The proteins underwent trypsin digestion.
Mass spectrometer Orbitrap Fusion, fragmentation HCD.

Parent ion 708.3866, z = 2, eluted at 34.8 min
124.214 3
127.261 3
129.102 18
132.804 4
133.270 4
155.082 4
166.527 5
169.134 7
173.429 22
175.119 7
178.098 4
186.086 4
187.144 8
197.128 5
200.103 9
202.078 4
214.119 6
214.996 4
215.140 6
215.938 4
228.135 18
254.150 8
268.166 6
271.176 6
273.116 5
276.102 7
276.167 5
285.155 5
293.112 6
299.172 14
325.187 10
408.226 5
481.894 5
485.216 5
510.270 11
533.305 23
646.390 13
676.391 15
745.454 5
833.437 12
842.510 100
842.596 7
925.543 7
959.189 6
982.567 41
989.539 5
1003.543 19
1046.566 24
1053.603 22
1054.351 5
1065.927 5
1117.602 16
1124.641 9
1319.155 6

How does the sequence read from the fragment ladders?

The precursor, m/z 708.3866 with charge state 2+, has neutral mass 1414.759 Da.

Reading the y ions from the C-terminus, with water plus a proton (19.018) as the start:
y1 175.119: +156.101 = R
y2 276.167: +101.048 = T
y ion 533.305: +257.138 = maybe E + K, or R + T; order not shown
y ion 646.390: +113.085 = L/I
y ion 745.454: +99.064 = V
y ion 842.510: +97.056 = P
y ion 989.539: +147.029 = M(+15.99)
y ion 1046.566: +57.027 = G
y ion 1117.602: +71.036 = A
Gap between the last y ion and the whole peptide (MH+): 298.16 = residues not identified by this step

The b series goes from the N-terminus, and its starting value is a proton (1.007):
b ion 228.135: +227.128 = maybe A + R, or L/I + N, or Q + V; order not shown
b ion 299.172: +71.037 = A

Result: (227.128 Da)AAGM[+15.9949]PVL(257.138 Da)TR, incomplete where a mass is shown. I and L are not distinguished.

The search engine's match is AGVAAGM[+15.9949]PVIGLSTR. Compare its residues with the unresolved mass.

Gap 227.128 -> AGV (227.127)
Gap 257.138 -> GLS (257.138)
The peptide's calculated mass is 1414.760 Da.

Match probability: 99%
Annotated peaks:
175.119  y1
200.103  int. AAG
228.135  b3
271.176  a4
276.102  int. AGM[+15.9949]
276.167  y2
299.172  b4
510.270  b7-CH4SO
533.305  y5
646.390  y6
676.391  parent-CH4SO 2+
745.454  y7
842.510  y8
925.543  y9-CH4SO
982.567  y10-CH4SO
989.539  y9
1046.566  y10
1053.603  y11-CH4SO
1117.602  y11
1124.641  y12-CH4SO